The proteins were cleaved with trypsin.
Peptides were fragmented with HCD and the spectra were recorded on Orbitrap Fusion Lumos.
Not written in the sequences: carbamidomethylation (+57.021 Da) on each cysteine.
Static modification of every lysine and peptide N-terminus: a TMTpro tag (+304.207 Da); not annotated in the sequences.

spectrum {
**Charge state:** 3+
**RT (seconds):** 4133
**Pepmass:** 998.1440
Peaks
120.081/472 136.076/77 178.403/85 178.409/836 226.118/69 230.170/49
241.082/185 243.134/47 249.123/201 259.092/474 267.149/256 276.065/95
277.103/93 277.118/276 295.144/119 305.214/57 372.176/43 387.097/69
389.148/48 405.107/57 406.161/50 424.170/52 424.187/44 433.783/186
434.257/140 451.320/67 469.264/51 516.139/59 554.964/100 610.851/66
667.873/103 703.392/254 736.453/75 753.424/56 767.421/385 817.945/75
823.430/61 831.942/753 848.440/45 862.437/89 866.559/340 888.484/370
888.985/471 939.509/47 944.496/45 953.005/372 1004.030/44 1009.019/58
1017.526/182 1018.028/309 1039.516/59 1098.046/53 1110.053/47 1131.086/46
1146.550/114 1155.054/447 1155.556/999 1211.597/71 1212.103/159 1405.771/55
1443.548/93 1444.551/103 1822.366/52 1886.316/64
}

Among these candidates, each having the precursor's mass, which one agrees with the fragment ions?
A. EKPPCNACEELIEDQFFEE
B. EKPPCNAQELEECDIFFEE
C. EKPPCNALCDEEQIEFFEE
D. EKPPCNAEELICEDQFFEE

Answer: B

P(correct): 99%
Fragment ions: b14^2+ M+1 at 1155.56, b9^2+ at 831.94, y2-18 at 259.09, imm F at 120.08, b10^2+ M+1 at 888.99, b14^2+ at 1155.05, b8^2+ at 767.42, b11^2+ at 953.01, b10^2+ at 888.48, b2 at 866.56, b12^2+ M+1 at 1018.03, internal FE at 277.12, internal FF-28 at 267.15, b7^2+ at 703.39, internal FE-28 at 249.12, b2^2+ at 433.78, b12^2+ at 1017.53, b15^2+ M+1 at 1212.10, b1 at 434.26, internal FF at 295.14, b14-17^2+ at 1146.55, b6^2+ at 667.87, internal CD at 276.07, y2 at 277.10, b15^2+ at 1211.60, internal ECD-18 at 387.10, b5^2+ at 610.85, b9-17^2+ at 823.43, b12-17^2+ at 1009.02, internal ECD at 405.11, whole tag at 305.21, b7 at 1405.77, y3 at 424.17, y3-18 at 406.16, internal CDI at 389.15, internal EL at 243.13, b11-17^2+ at 944.50, internal FFE at 424.19, internal ELE at 372.18